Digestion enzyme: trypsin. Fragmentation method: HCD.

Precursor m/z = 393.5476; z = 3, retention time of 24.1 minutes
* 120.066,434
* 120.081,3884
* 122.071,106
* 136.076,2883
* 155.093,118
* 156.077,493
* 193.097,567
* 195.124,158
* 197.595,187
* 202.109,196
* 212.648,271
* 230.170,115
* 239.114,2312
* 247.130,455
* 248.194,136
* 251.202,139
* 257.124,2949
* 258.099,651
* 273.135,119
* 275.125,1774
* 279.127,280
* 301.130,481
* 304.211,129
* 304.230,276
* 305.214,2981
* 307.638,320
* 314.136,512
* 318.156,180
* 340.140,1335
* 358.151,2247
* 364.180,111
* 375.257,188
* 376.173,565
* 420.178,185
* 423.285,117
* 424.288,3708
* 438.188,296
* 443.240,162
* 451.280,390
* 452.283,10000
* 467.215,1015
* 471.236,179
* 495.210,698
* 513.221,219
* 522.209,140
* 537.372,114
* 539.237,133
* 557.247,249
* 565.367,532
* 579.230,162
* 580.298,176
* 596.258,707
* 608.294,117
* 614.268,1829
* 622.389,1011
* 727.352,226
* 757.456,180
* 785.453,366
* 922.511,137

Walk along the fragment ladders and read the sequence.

The precursor at m/z 393.5476, charge 3+, has a neutral mass of 1177.621 Da.

The y series is read from the C-terminus and starts from water plus a proton (19.018):
y1 120.066: +101.048 = T
y2 257.124: +137.058 = H
y4 557.247: +300.123 = tentatively H + Y, or N + W, order unknown
y5 614.268: +57.021 = G
y6 727.352: +113.084 = L/I
Final y -> MH+: 451.28 = F with the terminal +304.21

b series, reading in from the N-terminus, initial value a proton (1.007):
b1 452.283: +451.276 = F with the terminal +304.21
b2 565.367: +113.084 = L/I
b3 622.389: +57.022 = G
b4 785.453: +163.064 = Y
b5 922.511: +137.058 = H
From the last b ion to the whole peptide (MH+ - H2O): 238.11 = tentatively H + T, order unknown

Answer: the peptide is [+304.2071]-FLGYHHT, with calculated mass 1177.620 Da. These steps cannot tell L from I.

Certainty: almost certain, 99%
Peak identities: b1 (452.283) | imm. F (120.081) | a1 (424.288) | whole tag (305.214) | y2 (257.124) | imm. Y (136.076) | y2-H2O (239.114) | internal GYH (358.151) | y5 (614.268) | internal HH (275.125) | b3 (622.389) | y5-H2O (596.258) | internal GYHH (495.210) | y3-H2O (376.173) | b2 (565.367) | internal YH (301.130) | internal HH-CO (247.130) | y1 (120.066) | b4 (785.453) | y5++ (307.638) | internal YHH (438.188) | y4++ (279.127) | y4 (557.247) | y6 (727.352) | y3++ (197.595) | a4 (757.456) | internal LGYH (471.236) | b5 (922.511) | y4-H2O (539.237) | internal YH-CO (273.135) | a2 (537.372) | y6++ (364.180)